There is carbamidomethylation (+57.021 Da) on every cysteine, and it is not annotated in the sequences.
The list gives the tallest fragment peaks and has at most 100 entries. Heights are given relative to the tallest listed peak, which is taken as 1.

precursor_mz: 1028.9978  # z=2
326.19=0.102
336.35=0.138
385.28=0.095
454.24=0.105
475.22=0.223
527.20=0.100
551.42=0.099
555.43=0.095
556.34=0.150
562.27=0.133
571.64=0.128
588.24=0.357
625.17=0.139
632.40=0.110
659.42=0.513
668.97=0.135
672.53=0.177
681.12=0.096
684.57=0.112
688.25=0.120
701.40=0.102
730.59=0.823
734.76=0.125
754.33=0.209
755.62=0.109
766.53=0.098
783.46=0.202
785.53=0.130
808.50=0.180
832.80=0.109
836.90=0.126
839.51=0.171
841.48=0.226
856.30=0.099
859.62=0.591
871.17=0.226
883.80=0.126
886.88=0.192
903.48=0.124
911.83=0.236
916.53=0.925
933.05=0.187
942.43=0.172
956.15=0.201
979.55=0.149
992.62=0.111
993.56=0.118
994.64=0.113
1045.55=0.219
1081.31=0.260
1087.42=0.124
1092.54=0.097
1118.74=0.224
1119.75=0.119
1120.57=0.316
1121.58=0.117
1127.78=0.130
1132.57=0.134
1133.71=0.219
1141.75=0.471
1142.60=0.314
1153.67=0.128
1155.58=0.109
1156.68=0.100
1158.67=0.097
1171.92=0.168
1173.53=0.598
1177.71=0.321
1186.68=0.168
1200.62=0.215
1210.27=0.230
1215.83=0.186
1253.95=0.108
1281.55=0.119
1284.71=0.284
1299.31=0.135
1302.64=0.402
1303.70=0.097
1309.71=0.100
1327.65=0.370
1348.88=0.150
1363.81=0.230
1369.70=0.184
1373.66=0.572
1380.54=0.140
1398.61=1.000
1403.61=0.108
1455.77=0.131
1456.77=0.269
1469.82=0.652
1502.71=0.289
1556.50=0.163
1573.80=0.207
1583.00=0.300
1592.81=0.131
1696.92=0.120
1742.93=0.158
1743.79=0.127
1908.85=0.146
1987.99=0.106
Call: LEAAVAEAEQQ[Deamidated]GEAALNDAR
Conf.: 98%
Mods: deamidation on Q11
Precursor mass error: +4.9 ppm
Matched intensity: 47%
Neutral mass: 2055.981 Da
Residues whose order the peaks leave open: L1-A4, D18-R20
Matched peaks:
ion	m/z
y4	475.22
y5	588.24
y6	659.42
y7	730.59
y8	859.62
y9	916.53
y10	1045.55
y11	1173.53
y12	1302.64
y13	1373.66
y14	1502.71
y15	1573.80
b4	385.28
b6	555.43
b7	684.57
b8	755.62
b11	1141.75
b13	1327.65
b14	1398.61
b15	1469.82
b16	1583.00
b17	1696.92
y8-H2O	841.48
y11-H2O	1155.58
b13-H2O	1309.71
b11 isotope	1142.60
y11-H2O isotope	1156.68
y12 isotope	1303.70

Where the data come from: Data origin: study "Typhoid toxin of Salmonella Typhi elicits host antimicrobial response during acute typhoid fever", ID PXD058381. This sample is of Homo sapiens origin. Conditions of this sample: material: blood plasma, immunodepleted of 14 abundant proteins. Digestion was done with trypsin. Fragmentation: CID; instrument: LTQ Orbitrap Elite. MS2 resolution: low (0.5 m/z tolerance).